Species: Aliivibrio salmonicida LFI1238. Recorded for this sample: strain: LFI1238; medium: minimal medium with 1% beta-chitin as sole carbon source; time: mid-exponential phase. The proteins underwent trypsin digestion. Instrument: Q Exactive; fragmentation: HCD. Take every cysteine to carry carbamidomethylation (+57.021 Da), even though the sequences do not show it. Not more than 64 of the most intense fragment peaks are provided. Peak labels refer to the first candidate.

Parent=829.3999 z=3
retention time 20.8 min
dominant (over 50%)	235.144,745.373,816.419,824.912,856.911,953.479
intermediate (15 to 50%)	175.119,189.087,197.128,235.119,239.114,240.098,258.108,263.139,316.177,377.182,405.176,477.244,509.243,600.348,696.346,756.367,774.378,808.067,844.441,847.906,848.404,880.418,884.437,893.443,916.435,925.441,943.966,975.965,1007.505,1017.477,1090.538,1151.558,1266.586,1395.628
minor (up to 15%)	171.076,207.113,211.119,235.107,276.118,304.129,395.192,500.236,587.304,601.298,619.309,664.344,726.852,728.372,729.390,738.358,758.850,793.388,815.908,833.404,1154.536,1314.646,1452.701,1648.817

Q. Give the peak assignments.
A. 171.076 b2-H2O | 175.119 y1 | 189.087 b2 | 197.128 int PV | 207.113 int SF-CO | 211.119 int TH-CO | 235.107 int SF | 235.119 int HP | 239.114 int TH | 258.108 b3-H2O | 276.118 b3 | 405.176 b4-H2O | 477.244 y8-CH4SO²⁺ | 500.236 y8-H2O²⁺ | 509.243 y8²⁺ | 600.348 y5-CH4SO | 619.309 b6-H2O | 664.344 y5 | 696.346 int PVFNTH | 726.852 b13-NH3²⁺ | 729.390 y6-CH4SO | 756.367 b7-H2O | 758.850 y12²⁺ | 774.378 b7 | 793.388 y6 | 808.067 prec-CH4SO³⁺ | 816.419 y7-CH4SO | 824.912 y14-CH4SO²⁺ | 847.906 y14-H2O²⁺ | 848.404 y14-NH3²⁺ | 856.911 y14²⁺ | 880.418 y7 | 893.443 y15-CH4SO²⁺ | 916.435 y15-H2O²⁺ | 925.441 y15²⁺ | 943.966 y16-CH4SO²⁺ | 953.479 y8-CH4SO | 975.965 y16²⁺ | 1017.477 y8 | 1090.538 y9-CH4SO | 1154.536 y9 | 1314.646 b12-H2O | 1452.701 b13-NH3 | 1648.817 y14-CH4SO

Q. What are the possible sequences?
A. TSSFLTHPVFNTHHSETQM[Oxidation]LR [almost certain]